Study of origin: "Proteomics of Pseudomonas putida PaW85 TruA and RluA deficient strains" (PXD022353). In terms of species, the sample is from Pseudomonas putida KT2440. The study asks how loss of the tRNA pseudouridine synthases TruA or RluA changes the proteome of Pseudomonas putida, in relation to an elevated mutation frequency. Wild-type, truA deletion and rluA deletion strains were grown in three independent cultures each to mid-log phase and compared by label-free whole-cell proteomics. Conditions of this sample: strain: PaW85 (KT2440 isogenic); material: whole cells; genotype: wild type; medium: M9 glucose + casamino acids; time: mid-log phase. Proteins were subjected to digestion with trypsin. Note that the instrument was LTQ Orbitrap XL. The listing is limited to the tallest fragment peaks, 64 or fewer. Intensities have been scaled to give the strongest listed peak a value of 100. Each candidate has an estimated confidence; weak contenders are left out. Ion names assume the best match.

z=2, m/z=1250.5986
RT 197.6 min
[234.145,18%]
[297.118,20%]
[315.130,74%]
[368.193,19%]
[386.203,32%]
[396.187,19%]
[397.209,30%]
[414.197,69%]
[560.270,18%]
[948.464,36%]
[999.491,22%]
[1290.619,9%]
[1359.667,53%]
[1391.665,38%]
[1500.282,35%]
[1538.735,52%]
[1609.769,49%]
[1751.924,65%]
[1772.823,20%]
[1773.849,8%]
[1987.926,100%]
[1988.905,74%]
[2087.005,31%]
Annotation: {"234.145": "y2+", "397.209": "y3+", "560.270": "y4+", "948.464": "y8+", "1290.619": "y11+", "1391.665": "y12+", "1538.735": "y13+", "1609.769": "y14+", "1772.823": "y15+", "1987.926": "y18+", "2087.005": "y19+", "315.130": "b3+", "414.197": "b4+", "297.118": "b3-H2O+", "396.187": "b4-H2O+", "386.203": "a4+"}
Interpretation: EANVVGGTYAFTDNLSTSLYYSK
Estimated confidence: 0.99
Calculated mass: 2499.1805 Da | Mass error: +0.8 ppm | Intensity explained: 69% | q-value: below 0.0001 | From protein: Basic-amino-acid specific porin OprD (oprD, Q88NK1) | Precursor neutral mass: 2499.183 Da